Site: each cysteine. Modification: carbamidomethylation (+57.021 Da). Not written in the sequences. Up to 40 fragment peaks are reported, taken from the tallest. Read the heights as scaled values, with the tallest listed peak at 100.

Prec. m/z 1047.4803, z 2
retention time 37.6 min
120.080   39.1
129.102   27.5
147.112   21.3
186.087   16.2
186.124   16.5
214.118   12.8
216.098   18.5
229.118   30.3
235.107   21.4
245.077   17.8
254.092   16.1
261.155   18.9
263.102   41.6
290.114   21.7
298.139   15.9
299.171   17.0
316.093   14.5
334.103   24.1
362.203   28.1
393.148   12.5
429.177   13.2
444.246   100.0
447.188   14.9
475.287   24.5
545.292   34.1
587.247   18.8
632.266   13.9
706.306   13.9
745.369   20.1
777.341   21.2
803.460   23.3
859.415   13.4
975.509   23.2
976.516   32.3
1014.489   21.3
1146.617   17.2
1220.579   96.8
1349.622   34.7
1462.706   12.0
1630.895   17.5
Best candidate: IDW[Dioxidation]ANIEPTYNAETPAEK
Conf.: probable
PTMs: dioxidation on W3
Molecular formula: C92H136N22O34
Share of listed intensity explained: 49%
Explained peaks:
129.102	y1-H2O
147.112	y1
186.087	int(AN)
229.118	b2
290.114	int(W[Dioxidation]A)
298.139	int(PAE)
299.171	int(ANI)
334.103	int(DW[Dioxidation])
429.177	b3-H2O
444.246	y4
447.188	b3
545.292	y5
632.266	b5
745.369	y7
859.415	y8
1220.579	y11
1462.706	y13

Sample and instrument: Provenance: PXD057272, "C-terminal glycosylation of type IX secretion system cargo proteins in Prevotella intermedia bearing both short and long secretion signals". This one is from Prevotella intermedia ATCC 25611 = DSM 20706. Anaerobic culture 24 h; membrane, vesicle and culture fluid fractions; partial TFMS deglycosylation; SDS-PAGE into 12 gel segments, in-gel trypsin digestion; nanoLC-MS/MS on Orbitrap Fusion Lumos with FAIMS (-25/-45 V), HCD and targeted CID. Conditions of this sample: strain: ATCC 25611; medium: brain-heart infusion and tryptic soy broth with hemin, vitamin K and cysteine; time: 24 h growth. Protein digestion was performed with trypsin. Instrument | Orbitrap Fusion Lumos.